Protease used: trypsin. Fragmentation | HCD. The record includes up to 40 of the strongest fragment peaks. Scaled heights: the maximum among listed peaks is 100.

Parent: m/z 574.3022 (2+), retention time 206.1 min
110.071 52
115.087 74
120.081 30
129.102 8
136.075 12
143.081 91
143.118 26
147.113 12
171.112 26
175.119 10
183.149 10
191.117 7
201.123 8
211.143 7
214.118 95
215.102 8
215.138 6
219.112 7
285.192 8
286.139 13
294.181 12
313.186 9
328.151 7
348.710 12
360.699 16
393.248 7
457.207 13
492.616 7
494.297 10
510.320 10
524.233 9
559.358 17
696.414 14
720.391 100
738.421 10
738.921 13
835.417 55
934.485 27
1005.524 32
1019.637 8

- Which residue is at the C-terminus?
  That is lysine (K).

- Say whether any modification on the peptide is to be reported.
  Yes, the peptide carries carbamylation on the N-terminus.

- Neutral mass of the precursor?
  Applying (m/z − 1.00728) × 2 yields 1146.590 Da.

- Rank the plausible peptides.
  (+43.01)-VAVDPETVFK (confident)

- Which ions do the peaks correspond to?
  y6 = 720.39; b2 = 214.12; b1 = 143.08; a1 = 115.09; y7 = 835.42; y9 = 1005.52; immonium F = 120.08; y8 = 934.49; internal AV = 171.11; internal AV-28 = 143.12; y6^2 = 360.70; internal AVD = 286.14; y1 = 147.11; y2 = 294.18; y4 = 494.30; b3 = 313.19; internal VD = 215.10; a3 = 285.19; internal TV = 201.12; y1-18 = 129.10; internal PET = 328.15; y3 = 393.25

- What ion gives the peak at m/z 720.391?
  m/z: 720.391 | Ion: y6 | Description: the last 6 residues (PETVFK), charge 1+

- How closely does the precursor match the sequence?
  Error in ppm: -2.0 (calculated m/z 574.3033).

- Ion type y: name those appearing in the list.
  y1, y2, y3, y4, y6, y7, y8 and y9.